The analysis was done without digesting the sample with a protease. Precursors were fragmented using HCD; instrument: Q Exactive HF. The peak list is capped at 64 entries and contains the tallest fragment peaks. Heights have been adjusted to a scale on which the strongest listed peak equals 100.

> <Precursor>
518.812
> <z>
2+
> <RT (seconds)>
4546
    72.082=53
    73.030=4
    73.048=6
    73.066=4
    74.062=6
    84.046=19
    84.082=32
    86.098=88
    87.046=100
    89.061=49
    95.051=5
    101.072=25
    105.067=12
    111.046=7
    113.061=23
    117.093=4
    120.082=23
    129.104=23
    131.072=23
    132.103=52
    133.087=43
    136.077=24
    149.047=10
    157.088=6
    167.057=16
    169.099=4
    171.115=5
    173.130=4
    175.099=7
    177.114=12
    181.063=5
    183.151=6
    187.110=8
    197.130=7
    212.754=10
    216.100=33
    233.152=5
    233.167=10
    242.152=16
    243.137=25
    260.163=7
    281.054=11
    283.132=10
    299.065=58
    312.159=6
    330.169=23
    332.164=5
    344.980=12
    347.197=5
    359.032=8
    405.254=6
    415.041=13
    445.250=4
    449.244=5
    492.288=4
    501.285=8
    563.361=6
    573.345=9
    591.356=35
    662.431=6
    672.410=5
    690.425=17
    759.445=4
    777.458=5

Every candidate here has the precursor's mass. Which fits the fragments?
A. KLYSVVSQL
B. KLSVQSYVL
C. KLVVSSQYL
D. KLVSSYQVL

KLYSVVSQL, listed as A. b and y ions matched: 8 for A, 1 for B, 1 for C and 1 for D.

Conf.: confident
Peak identities:
86.098	imm. L/I
72.082	imm. V
132.103	y(1)
591.356	b(5)
84.082	imm. K-NH3
101.072	imm. Q
243.137	y(2)-NH3
136.077	imm. Y
330.169	y(3)-NH3
84.046	imm. Q-NH3
690.425	b(6)
242.152	y(2)-H2O
573.345	b(5)-H2O
260.163	y(2)
563.361	a(5)
405.254	b(3)
662.431	a(6)
347.197	y(3)
777.458	b(7)
672.410	b(6)-H2O
449.244	YSVV internal
492.288	b(4)
759.445	b(7)-H2O